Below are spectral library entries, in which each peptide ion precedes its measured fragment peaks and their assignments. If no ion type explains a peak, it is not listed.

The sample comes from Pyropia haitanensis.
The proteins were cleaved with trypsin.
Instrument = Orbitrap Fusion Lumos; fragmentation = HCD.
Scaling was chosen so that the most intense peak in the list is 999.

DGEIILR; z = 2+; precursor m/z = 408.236
• (102.054,172) immonium E
• (145.060,281) a2
• (158.092,33) y1-NH3
• (159.076,58) internal GE-CO
• (173.055,306) b2
• (175.118,485) y1
• (187.071,87) internal GE
• (199.180,115) internal II-CO
• (215.138,80) internal EI-CO
• (225.123,23) internal EI-H2O
• (227.174,93) internal II
• (243.133,29) internal EI
• (271.176,194) y2-NH3
• (274.103,80) a3
• (284.086,54) b3-H2O
• (288.203,430) y2
• (302.098,360) b3
• (384.257,46) y3-NH3
• (387.189,46) a4
• (397.172,32) b4-H2O
• (401.288,999) y3
• (415.186,40) b4
• (514.372,903) y4
• (625.405,107) y5-H2O
• (643.416,290) y5
• (682.423,49) y6-H2O
• (700.437,280) y6
How sure: very high, 99%